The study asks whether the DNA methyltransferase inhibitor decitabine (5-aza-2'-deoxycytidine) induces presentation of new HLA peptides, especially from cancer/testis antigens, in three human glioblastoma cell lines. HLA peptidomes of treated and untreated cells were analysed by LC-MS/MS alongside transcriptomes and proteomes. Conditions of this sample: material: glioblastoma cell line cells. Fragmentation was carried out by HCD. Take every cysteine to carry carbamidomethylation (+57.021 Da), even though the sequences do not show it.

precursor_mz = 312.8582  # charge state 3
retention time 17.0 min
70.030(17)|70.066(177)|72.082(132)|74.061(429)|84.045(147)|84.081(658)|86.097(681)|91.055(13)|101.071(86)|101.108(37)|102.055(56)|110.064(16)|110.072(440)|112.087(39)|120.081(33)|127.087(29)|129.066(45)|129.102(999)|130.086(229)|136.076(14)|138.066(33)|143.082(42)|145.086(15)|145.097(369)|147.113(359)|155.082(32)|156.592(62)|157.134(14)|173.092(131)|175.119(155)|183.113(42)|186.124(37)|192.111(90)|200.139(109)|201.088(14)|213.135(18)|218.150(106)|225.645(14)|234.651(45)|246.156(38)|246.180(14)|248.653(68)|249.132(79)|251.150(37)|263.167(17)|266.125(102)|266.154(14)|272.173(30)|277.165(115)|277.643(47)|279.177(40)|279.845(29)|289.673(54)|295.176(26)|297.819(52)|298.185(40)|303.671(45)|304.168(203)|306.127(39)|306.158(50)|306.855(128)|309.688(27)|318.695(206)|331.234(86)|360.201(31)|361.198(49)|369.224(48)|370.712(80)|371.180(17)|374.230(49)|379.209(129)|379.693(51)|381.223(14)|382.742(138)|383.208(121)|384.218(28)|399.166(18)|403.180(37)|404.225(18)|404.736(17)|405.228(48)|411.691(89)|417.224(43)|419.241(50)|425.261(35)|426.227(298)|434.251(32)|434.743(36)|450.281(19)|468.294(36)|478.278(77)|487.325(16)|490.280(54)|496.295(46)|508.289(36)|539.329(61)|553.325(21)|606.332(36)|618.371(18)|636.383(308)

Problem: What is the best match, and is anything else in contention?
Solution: TAKPAHIAK
Confidence: 99%
Runners-up: n/a

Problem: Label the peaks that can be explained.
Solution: y1 = 147.113, y1^2 = 74.061, y2 = 218.150, y3 = 331.234, y4 = 468.294, y4^2 = 234.651, y5 = 539.329, y6 = 636.383, y6^2 = 318.695, y7^2 = 382.742, y8^3 = 279.177, b2 = 173.092, b6 = 606.332, b6^2 = 303.671, y1-H2O = 129.102, y1-NH3 = 130.086, y2-H2O = 200.139, y4-H2O = 450.281, y7-NH3^2 = 374.230, b2-H2O = 155.082, a2 = 145.097, parent-H2O^3 = 306.855, int HI = 251.150, int PAH = 306.158, int PAHI = 419.241, int KPAH = 434.251, int PAHIA = 490.280, imm. P = 70.066, imm. K-NH3 = 84.081, imm. L/I = 86.097, imm. K = 101.108, imm. H = 110.072